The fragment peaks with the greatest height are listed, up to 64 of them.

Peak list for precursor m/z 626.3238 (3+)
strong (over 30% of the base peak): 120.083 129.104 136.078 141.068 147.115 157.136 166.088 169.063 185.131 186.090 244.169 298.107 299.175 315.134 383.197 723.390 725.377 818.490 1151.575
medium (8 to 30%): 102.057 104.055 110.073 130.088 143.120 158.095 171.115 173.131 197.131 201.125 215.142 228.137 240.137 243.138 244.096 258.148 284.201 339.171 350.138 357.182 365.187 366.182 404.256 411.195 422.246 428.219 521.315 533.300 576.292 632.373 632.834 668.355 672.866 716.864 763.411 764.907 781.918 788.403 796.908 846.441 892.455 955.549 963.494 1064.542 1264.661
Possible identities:
#1 ANELNALSTAEMVEKEK (very high, 99%)
PTMs: none
Formula: C78H133N21O30S
Calculated monoisotopic mass: 1875.9248 Da
Precursor error: +13.2 ppm
Bonds covered: 14 of 16
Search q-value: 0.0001
Protein: Large ribosomal subunit protein uL29 (rpmC, A0AAW9K7R5)
Taxon: Carnobacterium maltaromaticum
Observed mass: 1875.950 Da
Matched peaks: 102.06 Imm-E | 104.06 Imm-M | 129.10 y1-H2O | 130.09 y1-NH3 | 147.12 y1 | 157.14 int AL-CO | 158.10 a2 | 169.06 b2-NH3 | 173.13 int LS-CO | 185.13 int AL | 186.09 b2 | 201.13 int LS | 215.14 int EL-CO | 228.14 int LN | 243.14 int EL | 244.10 int NE | 258.15 y2-H2O | 298.11 b3-NH3 | 299.18 int LNA | 315.13 b3 | 339.17 int NEL-H2O | 357.18 int NEL | 404.26 y3 | 411.20 b4-NH3 | 428.22 b4 | 533.30 y4 | 576.29 y10(2+) | 632.37 y5 | 632.83 y11(2+) | 668.36 y12(2+) | 716.86 y13-NH3(2+) | 725.38 y13(2+) | 763.41 y6 | 781.92 y14(2+) | 846.44 y15(2+) | 892.46 y7 | 963.49 y8 | 1064.54 y9 | 1151.58 y10 | 1264.66 y11

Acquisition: Experimental condition: material: bacterial cells; medium: meat simulation medium; time: exponential growth phase. The proteins underwent trypsin digestion. Measured on Q Exactive HF-X (HCD).